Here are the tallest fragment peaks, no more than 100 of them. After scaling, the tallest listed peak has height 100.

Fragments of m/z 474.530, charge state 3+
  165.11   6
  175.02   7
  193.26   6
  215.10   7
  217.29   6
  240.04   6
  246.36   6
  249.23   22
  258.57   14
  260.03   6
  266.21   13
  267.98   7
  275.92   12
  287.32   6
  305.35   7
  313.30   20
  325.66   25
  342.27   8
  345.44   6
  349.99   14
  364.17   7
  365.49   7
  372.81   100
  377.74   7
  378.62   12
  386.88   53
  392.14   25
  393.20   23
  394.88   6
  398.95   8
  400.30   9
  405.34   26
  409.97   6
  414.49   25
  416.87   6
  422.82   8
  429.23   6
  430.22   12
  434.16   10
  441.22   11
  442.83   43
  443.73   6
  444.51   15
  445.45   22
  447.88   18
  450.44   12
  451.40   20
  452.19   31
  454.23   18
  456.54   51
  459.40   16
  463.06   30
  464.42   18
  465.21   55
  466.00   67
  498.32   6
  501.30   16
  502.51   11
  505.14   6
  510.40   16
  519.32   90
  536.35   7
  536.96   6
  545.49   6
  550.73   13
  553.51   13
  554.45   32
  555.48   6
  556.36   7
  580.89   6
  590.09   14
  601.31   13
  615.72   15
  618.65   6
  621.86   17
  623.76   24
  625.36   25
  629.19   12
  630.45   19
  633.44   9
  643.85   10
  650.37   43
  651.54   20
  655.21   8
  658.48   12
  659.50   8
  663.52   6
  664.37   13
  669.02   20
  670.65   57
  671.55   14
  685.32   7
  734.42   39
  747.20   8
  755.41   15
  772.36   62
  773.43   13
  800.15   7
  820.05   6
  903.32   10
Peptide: DEHQDFMDEQK, very likely, 90%
Theoretical neutral mass: 1420.5565 Da | Bond coverage: 4 of 10 | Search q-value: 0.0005 | Precursor neutral mass: 1420.568 Da | Order taken from the database: D1-Q4, D8-K11
Labelled peaks: 313.30 = b5²⁺ | 325.66 = y5²⁺ | 364.17 = b3-H2O | 386.88 = b6²⁺ | 452.19 = b7²⁺ | 456.54 = y7²⁺ | 519.32 = y4 | 625.36 = b5 | 650.37 = y5 | 651.54 = y5 isotope | 772.36 = b6 | 773.43 = b6 isotope | 903.32 = b7

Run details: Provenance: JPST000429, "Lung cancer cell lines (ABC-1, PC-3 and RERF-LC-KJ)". The sample under study is from Homo sapiens. Sample conditions: strain: ABC-1; material: cells; health: lung adenocarcinoma. The digestion used trypsin. Mass spectrometer LTQ Orbitrap, fragmentation CID. Fragment m/z values are accurate only to about 0.5.